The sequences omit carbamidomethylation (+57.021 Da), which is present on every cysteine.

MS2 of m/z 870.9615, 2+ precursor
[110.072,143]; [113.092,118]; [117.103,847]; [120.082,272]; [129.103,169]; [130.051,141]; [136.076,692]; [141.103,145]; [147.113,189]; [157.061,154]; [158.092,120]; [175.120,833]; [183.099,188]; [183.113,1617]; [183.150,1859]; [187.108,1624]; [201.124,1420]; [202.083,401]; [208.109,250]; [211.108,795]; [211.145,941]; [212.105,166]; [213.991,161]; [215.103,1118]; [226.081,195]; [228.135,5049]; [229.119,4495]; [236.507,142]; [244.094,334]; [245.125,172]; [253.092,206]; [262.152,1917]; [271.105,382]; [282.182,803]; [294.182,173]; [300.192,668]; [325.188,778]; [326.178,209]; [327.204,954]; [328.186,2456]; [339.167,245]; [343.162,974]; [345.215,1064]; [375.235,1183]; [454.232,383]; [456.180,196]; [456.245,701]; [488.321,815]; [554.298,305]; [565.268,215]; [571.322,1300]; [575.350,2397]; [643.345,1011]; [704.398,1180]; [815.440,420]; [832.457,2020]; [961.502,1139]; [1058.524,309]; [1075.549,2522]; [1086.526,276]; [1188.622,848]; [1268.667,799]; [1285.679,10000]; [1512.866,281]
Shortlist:
1. IN[+0.9840]VQPLNEQESLLSR, probability 55%
2. INVQ[+0.9840]PLNEQESLLSR, probability 40%
The peaks do not settle the modification site.
Protein's organism: Homo sapiens; Precursor neutral mass: 1739.908 Da
Ions assigned (top candidate): y11 1285.679; int VQ 228.135; b2 229.119; y9 1075.549; b3 328.186; y5 575.350; y7 832.457; y2 262.152; int PL-CO 183.150; int N[+0.9840]V-CO 187.108; a2 201.124; y3 375.235; y6 704.398; y8 961.502; int N[+0.9840]V 215.103; y11 2+ 643.345; int N[+0.9840]VQ 343.162; int PL 211.145; y10 1188.622; y1 175.120; y4 488.321; y11-NH3 1268.667; b2-H2O 211.108; int VQP 325.188; b4 456.245; a3 300.192; y7-NH3 815.440; int PLNE 454.232; int NE 244.094; y9-NH3 1058.524; int NE-H2O 226.081; y2-NH3 245.125; y1-NH3 158.092

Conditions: The sample was taken from Homo sapiens. Protein cleavage by trypsin. Fragmentation was done with HCD.